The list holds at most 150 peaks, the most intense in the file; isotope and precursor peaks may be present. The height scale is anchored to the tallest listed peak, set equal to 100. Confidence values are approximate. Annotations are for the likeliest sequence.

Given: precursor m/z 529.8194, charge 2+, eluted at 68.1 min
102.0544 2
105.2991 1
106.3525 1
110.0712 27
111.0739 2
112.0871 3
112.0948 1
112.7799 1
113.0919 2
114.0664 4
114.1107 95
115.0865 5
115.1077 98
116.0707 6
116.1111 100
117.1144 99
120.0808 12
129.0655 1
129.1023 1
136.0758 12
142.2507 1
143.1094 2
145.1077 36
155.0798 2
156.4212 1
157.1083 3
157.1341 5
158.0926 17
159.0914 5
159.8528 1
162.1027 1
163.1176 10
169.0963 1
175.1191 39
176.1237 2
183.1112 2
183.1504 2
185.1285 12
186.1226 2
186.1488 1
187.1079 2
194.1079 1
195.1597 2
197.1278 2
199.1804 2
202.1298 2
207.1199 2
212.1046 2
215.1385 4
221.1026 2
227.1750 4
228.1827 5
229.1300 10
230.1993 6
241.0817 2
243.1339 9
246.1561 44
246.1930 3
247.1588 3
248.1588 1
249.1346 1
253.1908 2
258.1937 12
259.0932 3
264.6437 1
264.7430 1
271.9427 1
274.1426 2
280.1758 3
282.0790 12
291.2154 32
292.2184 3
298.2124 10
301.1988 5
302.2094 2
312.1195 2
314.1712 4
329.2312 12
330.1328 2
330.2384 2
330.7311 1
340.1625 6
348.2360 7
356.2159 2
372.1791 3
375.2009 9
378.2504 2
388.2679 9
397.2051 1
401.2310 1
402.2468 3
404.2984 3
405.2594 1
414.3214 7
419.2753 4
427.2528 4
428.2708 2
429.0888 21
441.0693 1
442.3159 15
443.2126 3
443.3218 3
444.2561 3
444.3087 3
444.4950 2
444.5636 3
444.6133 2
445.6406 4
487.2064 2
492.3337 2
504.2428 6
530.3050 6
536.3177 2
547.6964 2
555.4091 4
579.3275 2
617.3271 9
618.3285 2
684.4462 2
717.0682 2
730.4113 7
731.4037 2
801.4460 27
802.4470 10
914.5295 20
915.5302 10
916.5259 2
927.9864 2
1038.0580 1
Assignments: y1 +R 175.1191, y2 +A 246.1561, y3 +E 375.2009, y4 +E 504.2428, y5 +L 617.3271, y6 +L 730.4113, y7 +A 801.4460, y7++ 401.2310, b1 +[iTRAQ4plex]-I 258.1937, b2 +A 329.2312, b3 +L 442.3159, b5 +LE 684.4462, y1-H2O 157.1083, y1-NH3 158.0926, y2-NH3 229.1300, a1 230.1993, a3 414.3214, ALL internal 298.2124, EEA-H2O internal 312.1195, EEA internal 330.1328, LLE internal 356.2159, LEE internal 372.1791, ALLE internal 427.2528, LEEA internal 443.2126, imm(E) 102.0544, imm(R-NH3) 112.0871, cleaved tag 145.1077, reporter ion 114.1107, reporter ion 115.1077, reporter ion 116.1111, reporter ion 117.1144, y1 isotope 176.1237, y2 isotope 247.1588, b2 isotope 330.2384, b3 isotope 443.3218, y5 isotope 618.3285, y6 isotope 731.4037, y7 isotope 802.4470
ID: [iTRAQ4plex]-IALLEEAR, very strong, 98%
Modified residues: an iTRAQ 4-plex tag on the N-terminus | Monoisotopic mass: 1057.6253 Da | Bond coverage: 7 of 7

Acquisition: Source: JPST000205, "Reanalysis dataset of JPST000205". Derived from Homo sapiens. Quantitative proteomics comparing a metastatic clone of the colorectal cancer cell line HCT116 with its non-metastatic parent clone. Samples were iTRAQ 4-plex labelled (metastatic: 116/117. Sample conditions: strain: HCT116; material: cells; health: colorectal cancer; itraq mix: metastatic clone (116, 117) vs non-metastatic parent clone (114, 115). Cleaved with trypsin. Tandem mass spectra were obtained on LTQ Orbitrap Velos.